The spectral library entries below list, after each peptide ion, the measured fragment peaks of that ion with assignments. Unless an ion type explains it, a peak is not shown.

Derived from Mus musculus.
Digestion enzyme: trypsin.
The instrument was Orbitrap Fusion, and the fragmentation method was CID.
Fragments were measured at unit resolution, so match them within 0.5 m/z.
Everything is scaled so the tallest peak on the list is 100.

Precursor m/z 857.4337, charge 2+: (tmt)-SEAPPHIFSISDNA
317.33 4 b1
446.35 30 b2
489.36 11 a3
517.40 56 b3
518.22 4 b3 isotope
519.45 9 y5
606.31 10 y6
698.55 12 b11 2+
753.46 14 y7
756.06 48 b12 2+
813.14 67 b13 2+
820.49 8 a6
848.77 100 p-H2O 2+
943.56 4 b7-H2O
961.73 58 b7
962.76 10 b7 isotope
1003.64 5 y9
1100.70 7 y10
1108.82 42 b8
1180.72 8 y11-NH3
1195.87 5 b9
1196.94 5 b9 isotope
1197.86 60 y11
1268.79 9 y12
1290.86 7 b10-H2O
1308.88 8 b10
Posterior probability: 0.99

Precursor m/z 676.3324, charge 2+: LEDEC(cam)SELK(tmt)
243.24 4 b2
376.34 100 y1
487.35 14 b4
488.53 6 b4 isotope
489.52 65 y2
618.41 29 y3
647.31 7 b5
667.36 28 p-H2O 2+
705.55 41 y4
734.33 11 b6
735.32 2 b6 isotope
845.43 8 b7-H2O
863.48 26 b7
864.47 4 b7 isotope
865.59 38 y5
958.49 7 b8-H2O
959.57 3 b8-H2O isotope
976.62 36 b8
994.64 14 y6
1109.77 20 y7
Posterior probability: 0.99